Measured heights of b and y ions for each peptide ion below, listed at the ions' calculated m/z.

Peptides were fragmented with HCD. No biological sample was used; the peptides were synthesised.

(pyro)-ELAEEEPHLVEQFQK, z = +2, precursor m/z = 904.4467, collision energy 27
147.1128 15 y1
275.1714 17 y2
296.1605 19 b3
422.2398 19 y3
425.2031 27 b4
514.7798 9 y8++
550.2984 16 y4
554.2457 22 b5
563.3062 53 y9++
627.8275 7 y10++
629.8011 2 b11++
679.3409 36 y5
692.3488 16 y11++
756.8701 13 y12++
767.3646 2 b13++
778.4094 31 y6
792.3887 15 y13++
891.4935 22 y7
917.4000 22 b8
1028.5524 11 y8
1030.4840 26 b9
1125.6051 100 y9
1129.5524 29 b10
1254.6477 16 y10
1258.5950 21 b11
1383.6903 7 y11
1386.6536 21 b12
1512.7329 3 y12
1533.7220 14 b13
1661.7805 10 b14

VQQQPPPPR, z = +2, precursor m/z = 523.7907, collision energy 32
175.1190 5 y1
228.1343 24 b2
282.1686 9 y5++
356.1928 12 b3
369.2245 11 y3
466.2773 15 y4
484.2514 3 b4
563.3300 100 y5
691.3886 16 y6
819.4471 27 y7

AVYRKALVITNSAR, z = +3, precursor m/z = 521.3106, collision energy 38
171.1128 11 b2
175.1190 23 y1
246.1561 5 y2
333.1881 8 y3
345.2083 6 b6++
401.7503 6 b7++
447.2310 30 y4
490.2773 6 b4
548.2787 100 y5
618.3722 11 b5
661.3628 63 y6
689.4093 12 b6
696.4095 22 y12++
745.9437 4 y13++
760.4312 18 y7
802.4934 18 b7
901.5618 15 b8

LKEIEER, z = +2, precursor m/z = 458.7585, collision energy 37
175.1190 46 y1
242.1863 5 b2
304.1616 16 y2
371.2289 7 b3
402.2165 12 y6++
433.2041 15 y3
546.2882 42 y4
675.3308 100 y5
803.4258 12 y6

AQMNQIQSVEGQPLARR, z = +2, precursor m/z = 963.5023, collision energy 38
175.1190 74 y1
200.1030 100 b2
331.1435 18 b3
331.2201 5 y2
445.1864 26 b4
556.8122 3 y10++
573.2449 35 b5
612.3940 19 y5
620.8415 7 y11++
677.3835 11 y12++
686.3290 14 b6
741.4128 9 y13++
797.4741 28 y7
814.3876 3 b7
863.9545 18 y15++
926.5167 8 y8
927.9838 3 y16++
1112.6171 13 y10
1240.6757 11 y11
1353.7598 6 y12

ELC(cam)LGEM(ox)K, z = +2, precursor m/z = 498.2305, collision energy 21
147.1128 4 y1
243.1339 11 b2
294.1482 10 y2
377.1671 45 y6++
403.1646 8 b3
423.1908 5 y3
433.7092 4 y7++
480.2122 100 y4
516.2487 2 b4
593.2963 39 y5
753.3270 33 y6

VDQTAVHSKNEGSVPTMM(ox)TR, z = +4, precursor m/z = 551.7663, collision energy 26
215.1026 12 b2
343.1612 6 b3
376.6751 100 y6++
554.2425 12 y4
605.2966 6 b11++
655.2902 19 y5
663.9875 6 y18+++
677.3233 25 b13++
702.3298 31 y19+++
726.8575 19 b14++
727.3423 16 y13++
752.3430 69 y6
775.3839 9 b15++

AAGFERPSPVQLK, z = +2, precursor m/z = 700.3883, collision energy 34
143.0815 20 b2
147.1128 63 y1
200.1030 11 b3
260.1969 55 y2
347.1714 3 b4
365.1876 2 b7++
388.2554 13 y3
408.7036 6 b8++
457.2299 19 b9++
506.7642 8 b10++
570.7935 10 b11++
584.3766 10 y5
627.3355 2 b12++
629.3511 11 y11++
632.3151 28 b6
664.8697 9 y12++
768.4614 11 y7
816.3999 41 b8
913.4526 7 b9
924.5625 3 y8
1012.5211 100 b10
1053.6051 9 y9
1140.5796 90 b11
1253.6637 21 b12
1257.6949 11 y11

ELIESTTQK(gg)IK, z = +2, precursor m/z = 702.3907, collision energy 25
147.1128 26 y1
243.1339 75 b2
260.1969 8 y2
356.2180 23 b3
485.2606 9 b4
524.7853 12 y8++
581.3273 44 y9++
630.3933 13 y4
731.4410 23 y5
832.4887 32 y6
919.5207 99 y7
1048.5634 100 y8
1161.6473 36 y9
1257.6685 8 b10

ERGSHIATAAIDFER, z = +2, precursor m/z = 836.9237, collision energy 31
175.1190 44 y1
451.2299 100 y3
772.4024 33 y14++
993.5000 22 y9
994.5065 11 b10
1222.6174 44 b12